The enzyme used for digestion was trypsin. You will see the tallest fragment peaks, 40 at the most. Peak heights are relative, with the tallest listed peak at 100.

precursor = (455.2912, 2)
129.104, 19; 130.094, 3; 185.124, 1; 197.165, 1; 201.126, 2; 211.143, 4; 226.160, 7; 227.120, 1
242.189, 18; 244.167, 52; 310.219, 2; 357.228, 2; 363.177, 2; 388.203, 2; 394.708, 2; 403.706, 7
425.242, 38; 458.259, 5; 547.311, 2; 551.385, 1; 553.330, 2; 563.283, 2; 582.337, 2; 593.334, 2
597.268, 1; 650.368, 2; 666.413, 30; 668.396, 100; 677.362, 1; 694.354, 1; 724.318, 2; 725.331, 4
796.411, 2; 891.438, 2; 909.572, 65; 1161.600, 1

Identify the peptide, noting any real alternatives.
LKPLVDPK - highly likely, 85%

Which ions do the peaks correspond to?
244.167 [y2+], 458.259 [y4+], 668.396 [y6+], 242.189 [b2+], 551.385 [b5+], 666.413 [b6+], 553.330 [y5-H2O+], 909.572 [parent+], 211.143 [int(PL)]

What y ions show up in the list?
y2, y4 and y6.

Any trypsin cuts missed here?
Zero missed sites.

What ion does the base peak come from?
m/z 668.396 corresponds to y6+, i.e. the last 6 residues (PLVDPK), charge 1+.